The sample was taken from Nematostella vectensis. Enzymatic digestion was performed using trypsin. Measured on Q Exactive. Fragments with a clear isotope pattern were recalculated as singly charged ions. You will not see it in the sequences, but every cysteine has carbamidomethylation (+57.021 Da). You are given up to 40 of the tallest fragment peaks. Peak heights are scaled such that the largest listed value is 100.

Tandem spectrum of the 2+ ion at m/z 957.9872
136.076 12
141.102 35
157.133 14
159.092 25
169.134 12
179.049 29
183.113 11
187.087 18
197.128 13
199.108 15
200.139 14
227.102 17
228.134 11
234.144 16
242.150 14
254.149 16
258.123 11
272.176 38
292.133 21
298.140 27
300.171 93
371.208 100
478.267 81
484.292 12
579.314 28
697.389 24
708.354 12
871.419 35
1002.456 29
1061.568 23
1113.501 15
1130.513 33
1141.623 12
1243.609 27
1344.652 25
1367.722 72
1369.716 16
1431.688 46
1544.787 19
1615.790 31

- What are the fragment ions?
  234.14: y2 | 478.27: y4 | 579.31: y5 | 708.35: y6 | 871.42: y7 | 1002.46: y8 | 1130.51: y9 | 1243.61: y10 | 1344.65: y11 | 1431.69: y12 | 1544.79: y13 | 1615.79: y14 | 300.17: b2 | 371.21: b3 | 484.29: b4 | 1113.50: y9-NH3 | 272.18: a2 | 199.11: internal-TP | 242.15: internal-LQ | 258.12: internal-WA | 136.08: imm Y | 159.09: imm W

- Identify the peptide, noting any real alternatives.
  LWAISTLQMYETPFSK
Conf.: almost certain

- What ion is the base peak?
  m/z 371.208: b3, the first 3 residues (LWA), charge 1+.

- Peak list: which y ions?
  y2, y4, y5, y6, y7, y8, y9, y10, y11, y12, y13 and y14.

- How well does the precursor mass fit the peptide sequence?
  The m/z should be 957.9871 in theory, so the error is +0.1 ppm.

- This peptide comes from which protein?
  Uncharacterized protein (NEMVEDRAFT_v1g243682, A7S917), residues 122 to 137.